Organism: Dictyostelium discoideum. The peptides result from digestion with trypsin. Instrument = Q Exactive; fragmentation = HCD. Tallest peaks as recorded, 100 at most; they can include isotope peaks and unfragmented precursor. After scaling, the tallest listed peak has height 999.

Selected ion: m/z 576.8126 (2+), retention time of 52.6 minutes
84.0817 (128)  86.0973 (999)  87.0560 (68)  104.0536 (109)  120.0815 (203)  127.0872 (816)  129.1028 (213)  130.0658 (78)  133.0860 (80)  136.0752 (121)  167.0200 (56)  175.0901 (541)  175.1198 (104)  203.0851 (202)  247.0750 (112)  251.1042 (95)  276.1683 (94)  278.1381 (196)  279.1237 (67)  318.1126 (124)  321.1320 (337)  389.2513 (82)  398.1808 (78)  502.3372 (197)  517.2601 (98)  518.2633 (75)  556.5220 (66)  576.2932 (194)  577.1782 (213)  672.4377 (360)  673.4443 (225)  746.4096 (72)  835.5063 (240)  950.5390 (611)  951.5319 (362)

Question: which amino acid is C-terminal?
R, that is, arginine.

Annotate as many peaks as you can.
175.1198 y1; 276.1683 y2; 389.2513 y3; 502.3372 y4; 672.4377 y6; 835.5063 y7; 950.5390 y8; 203.0851 b2; 318.1126 b3; 175.0901 a2; 247.0750 internal MD; 86.0973 imm L/I; 104.0536 imm M; 136.0752 imm Y; 673.4443 y6 M+1

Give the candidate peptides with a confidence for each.
1. AMDYGLLLTR (99%)

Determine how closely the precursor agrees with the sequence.
Compared with the calculated m/z (576.8077), the error amounts to +8.5 ppm.

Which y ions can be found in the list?
y1, y2, y3, y4, y6, y7 and y8.

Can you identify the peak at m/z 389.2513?
The signal at m/z 389.2513 is annotated y3: the last 3 residues (LTR), charge 1+.

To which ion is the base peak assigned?
The ion at m/z 86.0973 is imm L/I, corresponding to the immonium ion of leucine or isoleucine.